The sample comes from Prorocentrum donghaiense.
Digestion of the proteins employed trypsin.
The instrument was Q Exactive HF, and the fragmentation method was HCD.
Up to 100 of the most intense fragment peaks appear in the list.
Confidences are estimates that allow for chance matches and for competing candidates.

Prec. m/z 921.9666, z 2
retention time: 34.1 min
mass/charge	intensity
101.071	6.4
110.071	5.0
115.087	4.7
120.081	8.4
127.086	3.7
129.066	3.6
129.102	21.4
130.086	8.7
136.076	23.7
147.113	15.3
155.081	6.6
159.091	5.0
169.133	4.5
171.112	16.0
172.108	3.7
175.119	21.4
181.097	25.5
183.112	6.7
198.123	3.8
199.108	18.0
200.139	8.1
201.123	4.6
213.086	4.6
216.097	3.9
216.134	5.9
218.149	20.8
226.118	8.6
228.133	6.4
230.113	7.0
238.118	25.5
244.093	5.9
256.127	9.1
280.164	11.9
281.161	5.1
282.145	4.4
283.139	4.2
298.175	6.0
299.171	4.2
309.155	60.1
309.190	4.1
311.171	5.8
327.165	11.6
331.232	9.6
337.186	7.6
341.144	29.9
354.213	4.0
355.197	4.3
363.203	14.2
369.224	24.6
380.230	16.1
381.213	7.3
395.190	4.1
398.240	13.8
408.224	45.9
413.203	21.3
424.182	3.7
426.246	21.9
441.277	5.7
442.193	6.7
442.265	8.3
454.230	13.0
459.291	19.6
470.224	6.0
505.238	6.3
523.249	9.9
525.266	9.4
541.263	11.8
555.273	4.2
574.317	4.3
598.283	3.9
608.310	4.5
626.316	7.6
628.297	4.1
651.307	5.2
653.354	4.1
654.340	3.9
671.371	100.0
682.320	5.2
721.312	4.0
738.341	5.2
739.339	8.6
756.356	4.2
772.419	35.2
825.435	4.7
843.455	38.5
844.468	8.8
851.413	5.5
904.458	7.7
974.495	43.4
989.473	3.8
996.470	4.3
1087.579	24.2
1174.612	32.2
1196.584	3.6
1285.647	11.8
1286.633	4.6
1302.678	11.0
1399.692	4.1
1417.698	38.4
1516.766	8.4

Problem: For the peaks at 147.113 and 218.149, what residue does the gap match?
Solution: The two peaks differ by 71.036; this matches alanine (A), residue mass 71.037.

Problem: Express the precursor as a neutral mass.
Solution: 1841.919 Da = 2 × (m/z − 1.00728).

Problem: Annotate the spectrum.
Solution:
ion	m/z
y1	147.11
y2	218.15
y3	331.23
y4	459.29
y5	574.32
y6	671.37
y7	772.42
y8	843.46
y9	974.50
y10	1087.58
y11	1174.61
y12	1302.68
y13	1417.70
y14	1516.77
b2	129.07
b3	226.12
b4	327.17
b6	541.26
b8	756.36
y1-H2O	129.10
y1-NH3	130.09
y2-H2O	200.14
y2-NH3	201.12
y4-NH3	442.27
y6-H2O	653.35
y6-NH3	654.34
y12-NH3	1285.65
y13-H2O	1399.69
b4-H2O	309.16
b5-H2O	408.22
b6-H2O	523.25
b7-H2O	651.31
b8-H2O	738.34
a2	101.07
a3	198.12
a4	299.17
GP-CO internal	127.09
GP internal	155.08
PT-CO internal	171.11
PT-H2O internal	181.10
PT internal	199.11
PD internal	213.09
QS internal	216.10
GPT-H2O internal	238.12
DQ internal	244.09
GPT internal	256.13
PTV-H2O internal	280.16
PTV internal	298.18
PDQ internal	341.14
GPTV internal	355.20
PTVD internal	413.20
TPDQ internal	442.19
PDQI internal	454.23
PDQIA internal	525.27
PTVDQS internal	628.30

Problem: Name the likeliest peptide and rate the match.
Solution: AGPTVDQSLMATPDQIAK (99%)

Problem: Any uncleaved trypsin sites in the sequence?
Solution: None were missed.